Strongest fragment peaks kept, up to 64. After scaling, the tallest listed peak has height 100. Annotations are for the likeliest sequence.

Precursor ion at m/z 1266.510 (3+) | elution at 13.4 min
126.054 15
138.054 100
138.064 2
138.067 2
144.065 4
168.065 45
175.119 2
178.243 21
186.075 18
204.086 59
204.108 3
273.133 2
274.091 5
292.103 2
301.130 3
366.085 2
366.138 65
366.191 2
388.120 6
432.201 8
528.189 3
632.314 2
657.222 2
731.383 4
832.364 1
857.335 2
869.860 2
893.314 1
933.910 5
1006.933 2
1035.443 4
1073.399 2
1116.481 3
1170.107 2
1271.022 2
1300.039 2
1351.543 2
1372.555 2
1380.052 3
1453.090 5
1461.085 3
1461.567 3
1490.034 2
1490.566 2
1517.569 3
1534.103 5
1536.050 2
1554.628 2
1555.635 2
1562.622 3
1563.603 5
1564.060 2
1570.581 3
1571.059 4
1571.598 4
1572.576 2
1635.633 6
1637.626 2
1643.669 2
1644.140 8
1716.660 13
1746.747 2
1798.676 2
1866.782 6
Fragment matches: 175.119 -> y1, 432.201 -> y3, 632.314 -> y5, 731.383 -> y6, 366.191 -> y6(2+), 301.130 -> b2, 273.133 -> a2, 138.054 -> ox HexNAc fragment, 144.065 -> ox HexNAc fragment, 168.065 -> ox HexNAc-2H2O, 186.075 -> ox HexNAc-H2O, 204.086 -> ox HexNAc, 366.138 -> ox HexHexNAc, 528.189 -> ox Hex2HexNAc, 832.364 -> Y0(2+), 933.910 -> Y1(2+), 1006.933 -> Y1+Fuc(2+), 1035.443 -> Y2(2+)
Proposed sequence: HYTNSSQDVTVPC(+57.02)R plus an N-glycan near 2134 Da; its composition is open
Estimated confidence: very likely, 90%
Observed mass: 3796.508 Da

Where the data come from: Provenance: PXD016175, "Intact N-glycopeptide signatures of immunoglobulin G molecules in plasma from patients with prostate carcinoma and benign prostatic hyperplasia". In terms of species, the sample is from Homo sapiens. The sample: material: blood plasma, purified IgG; clinical group: benign prostatic hyperplasia; extract: HILIC N-glycopeptide enrichment. Peptides were generated by digestion with trypsin. MS instrument: Orbitrap Fusion Lumos | fragmentation: HCD.